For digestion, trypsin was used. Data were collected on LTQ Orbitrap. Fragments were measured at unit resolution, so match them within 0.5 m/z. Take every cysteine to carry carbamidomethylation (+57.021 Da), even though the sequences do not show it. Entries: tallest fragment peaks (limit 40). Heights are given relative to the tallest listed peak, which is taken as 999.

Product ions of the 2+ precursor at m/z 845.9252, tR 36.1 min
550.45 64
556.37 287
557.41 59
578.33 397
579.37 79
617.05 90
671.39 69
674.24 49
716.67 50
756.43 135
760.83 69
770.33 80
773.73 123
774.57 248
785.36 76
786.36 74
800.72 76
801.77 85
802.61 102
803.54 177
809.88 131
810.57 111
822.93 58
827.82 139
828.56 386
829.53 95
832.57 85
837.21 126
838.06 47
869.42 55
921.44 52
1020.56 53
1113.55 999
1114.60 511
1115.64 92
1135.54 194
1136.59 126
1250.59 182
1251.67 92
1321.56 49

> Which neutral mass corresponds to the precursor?
Computed: 1689.836 Da. Method: (m/z − 1.00728) × 2.

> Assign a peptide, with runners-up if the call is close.
LGAQAHPFVVDCSQR(+6) - 99%

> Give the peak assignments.
550.45 (a6); 556.37 (y4); 578.33 (b6); 579.37 (b6+i); 671.39 (y5); 760.83 (y13(2+)); 770.33 (y6); 837.21 (p-18(2+)); 869.42 (y7); 921.44 (b9); 1020.56 (b10); 1113.55 (y9); 1114.60 (y9+i); 1135.54 (b11); 1136.59 (b11+i); 1250.59 (y10); 1251.67 (y10+i); 1321.56 (y11)

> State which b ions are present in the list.
b6, b9, b10 and b11.

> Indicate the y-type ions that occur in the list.
y4, y5, y6, y7, y9, y10, y11 and y13.